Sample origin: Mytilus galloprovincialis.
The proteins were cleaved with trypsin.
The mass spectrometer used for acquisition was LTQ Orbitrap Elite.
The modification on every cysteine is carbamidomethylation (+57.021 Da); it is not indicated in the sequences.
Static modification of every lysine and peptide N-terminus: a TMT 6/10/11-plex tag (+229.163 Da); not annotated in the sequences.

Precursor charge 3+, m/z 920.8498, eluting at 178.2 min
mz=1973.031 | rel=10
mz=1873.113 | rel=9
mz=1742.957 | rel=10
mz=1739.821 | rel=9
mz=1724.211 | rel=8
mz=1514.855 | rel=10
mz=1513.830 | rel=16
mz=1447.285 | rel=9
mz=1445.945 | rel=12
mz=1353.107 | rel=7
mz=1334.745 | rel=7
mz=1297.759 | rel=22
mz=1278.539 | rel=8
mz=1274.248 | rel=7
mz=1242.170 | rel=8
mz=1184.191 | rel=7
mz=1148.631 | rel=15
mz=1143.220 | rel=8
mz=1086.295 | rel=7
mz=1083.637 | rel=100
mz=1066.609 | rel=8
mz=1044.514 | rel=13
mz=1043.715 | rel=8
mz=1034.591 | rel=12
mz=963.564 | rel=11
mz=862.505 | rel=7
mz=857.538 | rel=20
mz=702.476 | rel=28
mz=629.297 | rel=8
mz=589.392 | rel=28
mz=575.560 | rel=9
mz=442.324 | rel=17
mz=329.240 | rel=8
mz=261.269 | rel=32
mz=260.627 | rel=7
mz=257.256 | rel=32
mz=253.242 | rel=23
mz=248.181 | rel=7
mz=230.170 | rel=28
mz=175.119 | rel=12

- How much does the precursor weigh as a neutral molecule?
  It is 2759.528 Da, since (m/z − 1.00728) × 3 gives that value.

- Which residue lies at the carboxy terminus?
  That is arginine (R).

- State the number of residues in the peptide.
  20 residues.

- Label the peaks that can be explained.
  175.119 y1 +R; 857.538 y5; 1083.637 y7 +PE; 1297.759 y9 +TI; 1513.830 y11 +TD; 329.240 b1 +V; 442.324 b2 +L; 589.392 b3 +F; 702.476 b4 +I; 862.505 b5 +C; 963.564 b6 +T; 1034.591 b7 +A; 1148.631 b8 +N; 1066.609 y7-NH3; 230.170 cleaved tag

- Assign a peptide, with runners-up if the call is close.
  VLFICTANVTDTIPEPLKDR - 99%

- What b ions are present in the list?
  b1, b2, b3, b4, b5, b6, b7 and b8.

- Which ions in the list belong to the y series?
  y1, y5, y7, y9 and y11.